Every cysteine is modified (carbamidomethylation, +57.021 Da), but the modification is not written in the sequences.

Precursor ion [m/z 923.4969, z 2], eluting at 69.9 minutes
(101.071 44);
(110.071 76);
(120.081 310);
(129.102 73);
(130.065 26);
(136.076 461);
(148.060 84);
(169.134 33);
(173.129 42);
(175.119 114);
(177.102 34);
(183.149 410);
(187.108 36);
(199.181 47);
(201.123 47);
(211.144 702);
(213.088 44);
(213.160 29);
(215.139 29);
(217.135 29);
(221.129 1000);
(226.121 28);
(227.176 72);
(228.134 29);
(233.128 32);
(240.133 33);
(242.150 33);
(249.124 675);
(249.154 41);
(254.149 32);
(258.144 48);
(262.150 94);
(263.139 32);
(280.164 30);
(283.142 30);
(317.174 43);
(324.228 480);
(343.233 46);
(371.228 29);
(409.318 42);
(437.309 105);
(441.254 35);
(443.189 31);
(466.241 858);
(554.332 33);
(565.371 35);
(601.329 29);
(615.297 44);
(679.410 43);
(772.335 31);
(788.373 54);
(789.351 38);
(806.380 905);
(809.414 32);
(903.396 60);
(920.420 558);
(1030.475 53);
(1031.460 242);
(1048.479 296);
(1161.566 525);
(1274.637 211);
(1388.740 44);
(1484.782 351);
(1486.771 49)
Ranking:
1. TFIPLLLQNPQDGFSR | 99%
Modifications: none
Formula: C85H132N22O24
Theoretical neutral mass: 1844.9785 Da
Precursor error: +0.4 ppm
Intensity explained: 82%
Protein match: RNA helicase aquarius (Aqr, Q8CFQ3)
Protein positions: 1076-1091
Species: Mus musculus
Observed mass: 1844.979 Da
Explained peaks: 221.129 -> a2, 806.380 -> y7, 466.241 -> y4, 211.144 -> internal IP, 249.124 -> b2, 920.420 -> y8, 1161.566 -> y10, 324.228 -> internal IPL, 183.149 -> internal IP-CO, 1484.782 -> y13, 120.081 -> F immonium, 1048.479 -> y9, 1031.460 -> y9-NH3, 1274.637 -> y11, 175.119 -> y1, 437.309 -> internal IPLL, 262.150 -> y2, 227.176 -> internal LL, 903.396 -> y8-NH3, 788.373 -> y7-H2O, 1030.475 -> y9-H2O, 199.181 -> internal LL-CO, 101.071 -> Q immonium, 679.410 -> internal PLLLQN, 789.351 -> y7-NH3, 441.254 -> b4-H2O, 565.371 -> internal PLLLQ, 242.150 -> internal LQ, 554.332 -> b5-H2O

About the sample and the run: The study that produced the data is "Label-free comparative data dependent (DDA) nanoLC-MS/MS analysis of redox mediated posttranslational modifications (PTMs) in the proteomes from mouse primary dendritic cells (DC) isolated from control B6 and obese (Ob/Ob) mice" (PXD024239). Taxon: Mus musculus. Enzymatic digestion was performed using trypsin. Acquisition was done on Q Exactive HF.